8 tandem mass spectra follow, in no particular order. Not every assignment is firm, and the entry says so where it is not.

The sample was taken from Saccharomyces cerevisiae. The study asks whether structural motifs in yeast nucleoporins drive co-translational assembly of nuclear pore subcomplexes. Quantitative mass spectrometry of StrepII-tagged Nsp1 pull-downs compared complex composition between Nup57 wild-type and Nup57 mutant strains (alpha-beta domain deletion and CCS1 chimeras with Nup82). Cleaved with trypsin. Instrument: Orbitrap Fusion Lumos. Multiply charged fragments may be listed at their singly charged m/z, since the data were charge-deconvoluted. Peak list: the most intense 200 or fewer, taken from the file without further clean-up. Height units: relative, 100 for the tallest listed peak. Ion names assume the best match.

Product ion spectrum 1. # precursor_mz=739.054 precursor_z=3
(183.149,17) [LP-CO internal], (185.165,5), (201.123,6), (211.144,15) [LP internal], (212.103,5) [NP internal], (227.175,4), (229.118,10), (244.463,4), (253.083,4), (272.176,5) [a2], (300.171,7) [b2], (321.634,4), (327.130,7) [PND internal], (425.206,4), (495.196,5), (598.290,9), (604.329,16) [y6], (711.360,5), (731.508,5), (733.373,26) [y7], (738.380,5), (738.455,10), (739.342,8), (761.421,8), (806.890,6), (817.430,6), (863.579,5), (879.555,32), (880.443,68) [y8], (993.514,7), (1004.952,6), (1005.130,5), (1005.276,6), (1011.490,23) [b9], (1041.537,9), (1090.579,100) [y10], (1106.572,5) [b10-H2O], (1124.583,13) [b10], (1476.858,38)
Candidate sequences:
#1 LWLNPNDTGLPLFEGSALEK at M+1 (0.90)
PTMs: none
Explained intensity: 59%
Precursor neutral mass: 2214.140 Da (M+1 peak)

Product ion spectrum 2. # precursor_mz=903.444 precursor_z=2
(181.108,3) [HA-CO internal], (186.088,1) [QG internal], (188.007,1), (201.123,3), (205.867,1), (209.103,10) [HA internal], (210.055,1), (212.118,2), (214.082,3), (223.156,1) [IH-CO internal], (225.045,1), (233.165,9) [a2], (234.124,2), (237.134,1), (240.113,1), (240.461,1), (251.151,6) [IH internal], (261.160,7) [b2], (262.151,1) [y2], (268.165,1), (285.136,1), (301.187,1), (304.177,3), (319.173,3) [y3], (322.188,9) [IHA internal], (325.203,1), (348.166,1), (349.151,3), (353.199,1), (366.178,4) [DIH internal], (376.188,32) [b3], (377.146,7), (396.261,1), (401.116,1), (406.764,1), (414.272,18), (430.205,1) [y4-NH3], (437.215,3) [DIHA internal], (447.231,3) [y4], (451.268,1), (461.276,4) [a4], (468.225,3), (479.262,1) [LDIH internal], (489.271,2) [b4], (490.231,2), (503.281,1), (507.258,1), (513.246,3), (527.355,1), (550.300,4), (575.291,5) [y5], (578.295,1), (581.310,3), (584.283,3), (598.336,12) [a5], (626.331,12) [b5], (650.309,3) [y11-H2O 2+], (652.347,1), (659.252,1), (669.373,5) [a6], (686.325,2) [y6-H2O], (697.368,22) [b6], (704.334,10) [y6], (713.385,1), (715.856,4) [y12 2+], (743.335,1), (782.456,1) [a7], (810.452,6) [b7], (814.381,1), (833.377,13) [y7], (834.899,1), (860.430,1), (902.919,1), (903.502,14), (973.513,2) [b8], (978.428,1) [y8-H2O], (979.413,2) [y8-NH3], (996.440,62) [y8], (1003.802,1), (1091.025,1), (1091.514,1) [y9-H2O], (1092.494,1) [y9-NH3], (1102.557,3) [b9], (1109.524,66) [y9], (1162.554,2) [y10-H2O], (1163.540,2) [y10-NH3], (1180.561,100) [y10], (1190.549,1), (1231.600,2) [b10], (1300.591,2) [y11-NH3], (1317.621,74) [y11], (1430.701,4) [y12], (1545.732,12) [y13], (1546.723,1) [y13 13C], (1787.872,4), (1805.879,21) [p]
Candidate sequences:
#1 FLDIHAIYEEQQGSR (0.99)
PTMs: none
Explained intensity: 84%
Precursor neutral mass: 1804.873 Da

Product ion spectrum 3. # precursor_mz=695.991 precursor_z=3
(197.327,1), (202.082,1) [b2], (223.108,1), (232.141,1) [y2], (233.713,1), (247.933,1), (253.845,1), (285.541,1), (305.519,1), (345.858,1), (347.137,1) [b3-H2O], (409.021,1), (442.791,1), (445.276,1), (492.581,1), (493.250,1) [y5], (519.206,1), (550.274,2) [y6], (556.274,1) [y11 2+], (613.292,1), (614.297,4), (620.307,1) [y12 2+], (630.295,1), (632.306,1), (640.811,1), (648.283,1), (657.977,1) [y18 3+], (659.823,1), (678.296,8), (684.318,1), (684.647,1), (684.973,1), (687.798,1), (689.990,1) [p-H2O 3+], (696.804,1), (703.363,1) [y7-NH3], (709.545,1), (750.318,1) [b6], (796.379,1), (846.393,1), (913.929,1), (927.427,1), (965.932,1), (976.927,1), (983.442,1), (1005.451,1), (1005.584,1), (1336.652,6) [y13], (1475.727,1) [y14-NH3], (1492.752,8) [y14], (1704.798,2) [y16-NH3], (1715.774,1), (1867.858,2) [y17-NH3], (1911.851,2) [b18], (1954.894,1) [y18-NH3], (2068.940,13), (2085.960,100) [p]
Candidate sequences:
#1 NSYNDRPQGGNYR[Methyl]GGFGGR (0.30)
#2 other (0.70)
Precursor neutral mass: 2084.951 Da

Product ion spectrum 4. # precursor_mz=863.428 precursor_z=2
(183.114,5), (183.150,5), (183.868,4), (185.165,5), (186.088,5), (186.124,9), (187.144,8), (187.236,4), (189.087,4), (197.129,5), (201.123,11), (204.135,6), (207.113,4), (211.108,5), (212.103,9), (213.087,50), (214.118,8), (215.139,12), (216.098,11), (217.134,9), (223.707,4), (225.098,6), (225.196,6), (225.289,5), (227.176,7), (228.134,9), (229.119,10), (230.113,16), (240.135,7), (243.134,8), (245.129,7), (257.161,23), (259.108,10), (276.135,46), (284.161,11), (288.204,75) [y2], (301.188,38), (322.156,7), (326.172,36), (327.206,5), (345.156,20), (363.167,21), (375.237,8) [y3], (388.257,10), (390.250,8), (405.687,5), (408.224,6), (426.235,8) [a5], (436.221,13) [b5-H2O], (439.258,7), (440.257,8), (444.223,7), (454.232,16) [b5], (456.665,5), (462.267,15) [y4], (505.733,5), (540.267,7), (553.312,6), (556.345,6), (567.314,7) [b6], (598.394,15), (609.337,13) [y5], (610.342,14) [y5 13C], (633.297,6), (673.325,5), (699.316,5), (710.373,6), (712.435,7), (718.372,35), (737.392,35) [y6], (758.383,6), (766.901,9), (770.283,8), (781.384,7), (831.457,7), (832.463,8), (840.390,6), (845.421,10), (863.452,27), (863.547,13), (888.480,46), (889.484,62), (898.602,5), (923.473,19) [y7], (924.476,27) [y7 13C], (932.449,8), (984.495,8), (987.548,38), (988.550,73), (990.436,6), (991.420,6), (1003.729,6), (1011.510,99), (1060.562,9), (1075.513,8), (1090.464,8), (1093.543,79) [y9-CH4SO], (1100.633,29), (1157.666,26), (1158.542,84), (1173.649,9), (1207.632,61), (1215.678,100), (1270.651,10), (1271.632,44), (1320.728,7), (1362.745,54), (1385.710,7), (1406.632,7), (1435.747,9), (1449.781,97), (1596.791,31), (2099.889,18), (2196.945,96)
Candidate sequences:
#1 GAPDLLM[Oxidation]SWQFSSLR at M+2 (0.90)
PTMs: oxidation on M7
Explained intensity: 15%
Precursor neutral mass: 1724.841 Da (M+2 peak)

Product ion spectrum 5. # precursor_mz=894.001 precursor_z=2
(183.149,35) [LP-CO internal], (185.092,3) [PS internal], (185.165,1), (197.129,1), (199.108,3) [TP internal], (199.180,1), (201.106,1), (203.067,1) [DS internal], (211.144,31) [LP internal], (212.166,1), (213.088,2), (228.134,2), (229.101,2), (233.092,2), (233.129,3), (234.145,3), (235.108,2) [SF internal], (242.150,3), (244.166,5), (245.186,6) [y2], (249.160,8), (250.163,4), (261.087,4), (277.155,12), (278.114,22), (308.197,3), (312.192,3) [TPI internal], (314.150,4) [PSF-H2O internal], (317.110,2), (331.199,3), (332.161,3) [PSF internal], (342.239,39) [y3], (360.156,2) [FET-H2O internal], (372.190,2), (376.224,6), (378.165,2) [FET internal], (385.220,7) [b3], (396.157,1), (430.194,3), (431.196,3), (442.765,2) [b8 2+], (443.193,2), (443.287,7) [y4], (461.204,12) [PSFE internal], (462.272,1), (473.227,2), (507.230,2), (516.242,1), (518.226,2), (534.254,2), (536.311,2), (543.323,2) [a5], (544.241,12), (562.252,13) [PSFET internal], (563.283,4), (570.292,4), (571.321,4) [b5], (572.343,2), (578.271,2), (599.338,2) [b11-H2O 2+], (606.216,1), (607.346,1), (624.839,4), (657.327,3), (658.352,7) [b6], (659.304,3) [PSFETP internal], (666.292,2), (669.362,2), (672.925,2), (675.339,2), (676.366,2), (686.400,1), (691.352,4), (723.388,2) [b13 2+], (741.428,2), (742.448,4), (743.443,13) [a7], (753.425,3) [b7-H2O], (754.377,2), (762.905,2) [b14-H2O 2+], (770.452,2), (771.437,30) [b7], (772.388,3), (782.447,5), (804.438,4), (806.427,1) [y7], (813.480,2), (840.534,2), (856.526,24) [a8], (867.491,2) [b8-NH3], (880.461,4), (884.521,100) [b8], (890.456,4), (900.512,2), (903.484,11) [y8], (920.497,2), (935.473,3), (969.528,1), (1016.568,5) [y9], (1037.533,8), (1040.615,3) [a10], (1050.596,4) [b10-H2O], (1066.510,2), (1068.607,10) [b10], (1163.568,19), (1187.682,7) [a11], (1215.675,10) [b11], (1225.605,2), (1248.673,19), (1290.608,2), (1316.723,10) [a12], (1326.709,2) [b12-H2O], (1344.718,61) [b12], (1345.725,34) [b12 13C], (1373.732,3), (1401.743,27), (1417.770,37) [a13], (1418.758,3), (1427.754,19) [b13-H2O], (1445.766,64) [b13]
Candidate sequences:
#1 RLDSVSILPSFETPIL (0.99)
PTMs: none
Explained intensity: 69%
Precursor neutral mass: 1785.987 Da

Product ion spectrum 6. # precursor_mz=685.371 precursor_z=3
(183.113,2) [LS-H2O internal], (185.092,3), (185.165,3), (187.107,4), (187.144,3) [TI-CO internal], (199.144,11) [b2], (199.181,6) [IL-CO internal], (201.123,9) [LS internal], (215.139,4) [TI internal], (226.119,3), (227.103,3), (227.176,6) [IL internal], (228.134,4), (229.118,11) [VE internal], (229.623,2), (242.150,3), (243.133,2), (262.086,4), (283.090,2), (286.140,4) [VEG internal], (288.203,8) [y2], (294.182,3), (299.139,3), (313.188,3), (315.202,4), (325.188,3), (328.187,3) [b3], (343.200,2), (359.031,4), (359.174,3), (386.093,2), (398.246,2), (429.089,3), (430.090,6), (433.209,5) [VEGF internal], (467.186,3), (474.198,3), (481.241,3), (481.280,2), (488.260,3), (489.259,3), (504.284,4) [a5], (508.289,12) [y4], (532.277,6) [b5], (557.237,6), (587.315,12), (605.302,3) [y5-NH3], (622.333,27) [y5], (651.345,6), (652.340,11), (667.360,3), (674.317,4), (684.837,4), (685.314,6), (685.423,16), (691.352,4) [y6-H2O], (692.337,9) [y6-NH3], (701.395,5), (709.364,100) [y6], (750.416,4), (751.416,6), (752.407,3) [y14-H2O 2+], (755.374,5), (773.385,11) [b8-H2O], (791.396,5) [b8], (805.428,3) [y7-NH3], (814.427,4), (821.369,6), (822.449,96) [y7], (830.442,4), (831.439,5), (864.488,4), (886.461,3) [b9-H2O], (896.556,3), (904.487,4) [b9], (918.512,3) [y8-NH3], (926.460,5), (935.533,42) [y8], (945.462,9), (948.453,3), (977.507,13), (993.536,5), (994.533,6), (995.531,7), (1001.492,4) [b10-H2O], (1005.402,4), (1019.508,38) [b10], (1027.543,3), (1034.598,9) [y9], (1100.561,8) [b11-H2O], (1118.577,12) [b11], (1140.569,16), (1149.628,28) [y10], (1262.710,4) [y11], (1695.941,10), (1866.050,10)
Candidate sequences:
#1 VVEGFGTTIDVILSNGYLR at M+1 (0.99)
PTMs: none
Explained intensity: 64%
Precursor neutral mass: 2053.091 Da (M+1 peak)

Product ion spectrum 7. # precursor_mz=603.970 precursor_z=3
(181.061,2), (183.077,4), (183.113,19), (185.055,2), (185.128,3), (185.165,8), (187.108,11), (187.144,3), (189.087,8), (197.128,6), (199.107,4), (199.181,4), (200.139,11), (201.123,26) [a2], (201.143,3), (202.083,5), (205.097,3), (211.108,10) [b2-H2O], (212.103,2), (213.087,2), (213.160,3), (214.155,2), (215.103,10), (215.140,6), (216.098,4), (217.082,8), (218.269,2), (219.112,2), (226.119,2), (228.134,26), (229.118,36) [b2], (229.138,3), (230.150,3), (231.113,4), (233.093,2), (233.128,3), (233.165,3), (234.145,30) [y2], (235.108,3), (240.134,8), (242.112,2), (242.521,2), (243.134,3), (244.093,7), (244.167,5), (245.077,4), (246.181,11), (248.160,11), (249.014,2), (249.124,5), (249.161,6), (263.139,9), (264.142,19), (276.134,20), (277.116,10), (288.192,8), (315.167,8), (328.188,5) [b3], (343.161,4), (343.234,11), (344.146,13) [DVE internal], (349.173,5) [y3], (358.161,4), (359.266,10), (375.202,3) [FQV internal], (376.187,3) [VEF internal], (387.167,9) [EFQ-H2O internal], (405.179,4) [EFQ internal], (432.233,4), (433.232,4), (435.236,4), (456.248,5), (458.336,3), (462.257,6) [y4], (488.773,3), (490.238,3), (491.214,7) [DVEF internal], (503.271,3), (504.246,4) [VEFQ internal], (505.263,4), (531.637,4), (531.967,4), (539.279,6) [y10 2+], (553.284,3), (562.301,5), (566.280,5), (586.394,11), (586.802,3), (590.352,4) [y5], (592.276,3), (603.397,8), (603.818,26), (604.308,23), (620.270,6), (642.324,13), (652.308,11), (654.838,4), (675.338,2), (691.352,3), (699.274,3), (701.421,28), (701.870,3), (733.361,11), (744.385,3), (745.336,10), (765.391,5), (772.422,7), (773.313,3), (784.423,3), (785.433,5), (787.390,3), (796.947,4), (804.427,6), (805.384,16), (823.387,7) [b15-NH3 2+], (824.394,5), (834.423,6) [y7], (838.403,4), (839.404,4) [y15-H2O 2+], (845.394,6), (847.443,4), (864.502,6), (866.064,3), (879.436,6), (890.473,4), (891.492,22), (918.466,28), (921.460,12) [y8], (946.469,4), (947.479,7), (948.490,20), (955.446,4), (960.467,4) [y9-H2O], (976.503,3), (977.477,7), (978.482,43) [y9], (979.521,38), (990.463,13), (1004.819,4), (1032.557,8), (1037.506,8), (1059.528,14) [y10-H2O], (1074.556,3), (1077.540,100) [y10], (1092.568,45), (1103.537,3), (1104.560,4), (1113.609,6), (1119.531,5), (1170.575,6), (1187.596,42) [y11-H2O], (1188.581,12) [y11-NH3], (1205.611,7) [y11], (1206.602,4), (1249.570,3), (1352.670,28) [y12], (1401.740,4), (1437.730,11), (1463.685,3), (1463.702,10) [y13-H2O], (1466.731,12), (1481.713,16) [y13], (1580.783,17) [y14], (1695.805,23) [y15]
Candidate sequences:
#1 IDVEFQVGSDEKLDSK at M+1 (0.99)
PTMs: none
Explained intensity: 35%
Precursor neutral mass: 1808.888 Da (M+1 peak)

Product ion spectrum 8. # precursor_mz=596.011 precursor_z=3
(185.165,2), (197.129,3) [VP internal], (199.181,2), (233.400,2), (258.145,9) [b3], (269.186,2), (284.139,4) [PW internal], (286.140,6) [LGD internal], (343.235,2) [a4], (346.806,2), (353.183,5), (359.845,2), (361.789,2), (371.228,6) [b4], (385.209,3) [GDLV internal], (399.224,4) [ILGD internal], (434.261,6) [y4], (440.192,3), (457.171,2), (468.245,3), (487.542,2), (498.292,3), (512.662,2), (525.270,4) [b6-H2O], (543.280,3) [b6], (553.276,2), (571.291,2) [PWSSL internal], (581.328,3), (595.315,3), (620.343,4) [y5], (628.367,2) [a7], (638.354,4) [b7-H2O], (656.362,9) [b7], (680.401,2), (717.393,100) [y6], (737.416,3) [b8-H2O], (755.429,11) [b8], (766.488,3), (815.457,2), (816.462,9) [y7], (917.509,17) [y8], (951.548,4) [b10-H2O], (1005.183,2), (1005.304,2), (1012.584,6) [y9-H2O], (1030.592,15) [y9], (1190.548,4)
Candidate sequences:
#1 SGILGDLVLTVPWSSLK at M+1 (0.99)
PTMs: none
Explained intensity: 81%
Precursor neutral mass: 1785.011 Da (M+1 peak)